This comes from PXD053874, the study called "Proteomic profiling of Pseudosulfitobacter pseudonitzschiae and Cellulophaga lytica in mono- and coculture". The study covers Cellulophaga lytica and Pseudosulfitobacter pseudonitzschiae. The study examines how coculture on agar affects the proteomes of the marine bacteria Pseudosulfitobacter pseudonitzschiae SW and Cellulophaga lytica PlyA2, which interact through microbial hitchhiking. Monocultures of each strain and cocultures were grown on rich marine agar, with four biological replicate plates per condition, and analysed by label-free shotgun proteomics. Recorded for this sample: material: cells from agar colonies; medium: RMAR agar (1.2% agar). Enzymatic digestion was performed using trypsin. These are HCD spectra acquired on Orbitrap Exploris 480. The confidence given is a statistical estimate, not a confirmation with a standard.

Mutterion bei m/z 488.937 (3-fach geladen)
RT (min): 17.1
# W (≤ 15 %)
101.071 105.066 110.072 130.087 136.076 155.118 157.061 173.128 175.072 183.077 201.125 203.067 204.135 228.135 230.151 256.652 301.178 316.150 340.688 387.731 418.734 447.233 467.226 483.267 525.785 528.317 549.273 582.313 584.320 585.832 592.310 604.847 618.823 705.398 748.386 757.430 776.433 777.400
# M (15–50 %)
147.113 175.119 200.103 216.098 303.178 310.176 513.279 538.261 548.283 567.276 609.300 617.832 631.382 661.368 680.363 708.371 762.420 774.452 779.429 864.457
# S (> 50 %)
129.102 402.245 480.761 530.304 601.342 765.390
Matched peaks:
y1 175.119
y2 303.178
y3 402.245
y4 530.304
y5 601.342
y5²⁺ 301.178
y7 757.430
b4 467.226
b5 538.261
b6 609.300
b7 708.371
b8 765.390
b9 864.457
y4-NH3 513.279
y5-NH3 584.320
internal AVG 228.135
imm(Q) 101.071
imm(H) 110.072
Assignment: SELHAAVGVAQVQR (prob. 0.99)
PTMs: none | Cleavages seen: 10 of 13 | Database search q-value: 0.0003 | From protein: Glutamine--scyllo-inositol transaminase (Celly_3038, F0RDB3) | Location: 237-250 | Neutral mass: 1463.789 Da